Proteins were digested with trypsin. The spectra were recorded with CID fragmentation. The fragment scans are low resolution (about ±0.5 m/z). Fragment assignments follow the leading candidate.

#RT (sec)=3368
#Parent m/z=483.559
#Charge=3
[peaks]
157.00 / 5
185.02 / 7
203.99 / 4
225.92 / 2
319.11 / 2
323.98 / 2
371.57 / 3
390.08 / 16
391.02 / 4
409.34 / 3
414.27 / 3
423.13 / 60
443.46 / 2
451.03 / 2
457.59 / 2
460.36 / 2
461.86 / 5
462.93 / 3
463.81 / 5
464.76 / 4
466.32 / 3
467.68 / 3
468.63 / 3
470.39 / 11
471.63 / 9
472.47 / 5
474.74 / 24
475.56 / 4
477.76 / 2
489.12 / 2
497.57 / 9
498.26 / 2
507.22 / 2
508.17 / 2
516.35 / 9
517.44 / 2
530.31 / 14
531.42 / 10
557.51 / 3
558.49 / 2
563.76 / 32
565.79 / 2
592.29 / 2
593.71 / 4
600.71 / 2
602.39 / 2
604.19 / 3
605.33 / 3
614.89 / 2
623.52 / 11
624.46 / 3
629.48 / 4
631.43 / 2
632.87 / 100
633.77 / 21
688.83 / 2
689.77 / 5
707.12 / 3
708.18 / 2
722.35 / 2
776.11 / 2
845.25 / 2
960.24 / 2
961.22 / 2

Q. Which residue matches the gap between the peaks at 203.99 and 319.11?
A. The difference is 115.12, which corresponds to aspartate (D), residue mass 115.03.

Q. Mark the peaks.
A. y2 at 203.99, y3 at 319.11, y4 at 390.08, y5 at 489.12, y6 at 604.19, y7 at 707.12, y11^2 at 632.87, b2 at 185.02, b6^2 at 371.57, b7 at 845.25, b7^2 at 423.13, b8 at 960.24, b9^2 at 530.31, b10^2 at 565.79, b11^2 at 623.52, a2 at 157.00, y4 13C at 391.02, y7 13C at 708.18

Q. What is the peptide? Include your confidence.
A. ALWHFSCDVADGK, very high

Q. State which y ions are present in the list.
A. y2, y3, y4, y5, y6, y7 and y11.

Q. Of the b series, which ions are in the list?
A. b2, b6, b7, b8, b9, b10 and b11.